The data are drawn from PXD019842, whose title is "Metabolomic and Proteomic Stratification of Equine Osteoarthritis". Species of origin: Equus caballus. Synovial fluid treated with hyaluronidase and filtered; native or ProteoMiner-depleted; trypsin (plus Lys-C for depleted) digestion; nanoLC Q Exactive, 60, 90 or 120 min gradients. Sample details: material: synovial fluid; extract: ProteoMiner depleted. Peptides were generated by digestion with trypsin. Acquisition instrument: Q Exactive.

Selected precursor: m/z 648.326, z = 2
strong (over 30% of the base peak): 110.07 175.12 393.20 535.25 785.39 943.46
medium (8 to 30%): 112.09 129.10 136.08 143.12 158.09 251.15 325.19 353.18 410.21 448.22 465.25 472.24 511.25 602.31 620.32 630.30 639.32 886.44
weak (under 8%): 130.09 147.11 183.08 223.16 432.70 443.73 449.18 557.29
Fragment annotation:
mz,ion
110.07,imm. H
112.09,imm. R-NH3
158.09,y1-NH3
175.12,y1
183.08,b2
223.16,HL-CO internal
251.15,HL internal
325.19,a4
353.18,b4
393.20,y7++
410.21,b5
443.73,y8++
448.22,y4
472.24,y9++
511.25,b6
535.25,y5
557.29,y11++
630.30,b7-H2O
639.32,prec-H2O++
785.39,y7
886.44,y8
943.46,y9
Possible sequences:
- (pyro)-QAGLGTHLSGSER (99%)
Formula: C53H86N18O20
Monoisotopic mass: 1294.6266 Da
Matched intensity: 82%
From protein: Transforming growth factor-beta-induced protein ig-h3 (TGFBI, F6UMQ4)
Residues: 397-409
Neutral mass: 1294.637 Da